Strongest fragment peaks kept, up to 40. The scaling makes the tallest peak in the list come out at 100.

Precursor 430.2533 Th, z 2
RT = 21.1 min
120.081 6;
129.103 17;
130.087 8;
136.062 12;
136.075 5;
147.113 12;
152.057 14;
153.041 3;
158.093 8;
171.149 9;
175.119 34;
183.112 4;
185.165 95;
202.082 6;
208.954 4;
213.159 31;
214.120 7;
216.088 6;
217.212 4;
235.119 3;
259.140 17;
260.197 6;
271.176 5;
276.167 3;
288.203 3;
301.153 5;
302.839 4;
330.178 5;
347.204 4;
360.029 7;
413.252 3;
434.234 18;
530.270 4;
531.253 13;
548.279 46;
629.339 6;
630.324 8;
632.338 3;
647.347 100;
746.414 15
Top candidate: LVVNSATR
ID confidence: secure
Mods: none
Chemical formula: C36H66N12O12
Precursor mass error: -0.3 ppm
Bond coverage: 7 of 7
Order not fixed by the main ion series: none
Marked peaks: y1-NH3 at 158.093; y1 at 175.119; a2 at 185.165; int. NS at 202.082; b2 at 213.159; int. VN at 214.120; y2-NH3 at 259.140; y2 at 276.167; int. VNS at 301.153; y3-NH3 at 330.178; y3 at 347.204; y4 at 434.234; y5-H2O at 530.270; y5-NH3 at 531.253; y5 at 548.279; y6-H2O at 629.339; y6-NH3 at 630.324; y6 at 647.347; y7 at 746.414

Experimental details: Species listed for the study: Candida albicans and Proteus mirabilis HI4320. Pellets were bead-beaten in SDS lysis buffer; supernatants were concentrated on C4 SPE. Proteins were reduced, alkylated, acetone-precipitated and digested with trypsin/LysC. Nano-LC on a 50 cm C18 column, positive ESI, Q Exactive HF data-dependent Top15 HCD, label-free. Recorded for this sample: strain: HI4320; medium: KBM cell culture medium; treatment: none (unconditioned medium); time: 5 h. The proteins had been digested by trypsin. What were the spectra measured on? Q Exactive HF.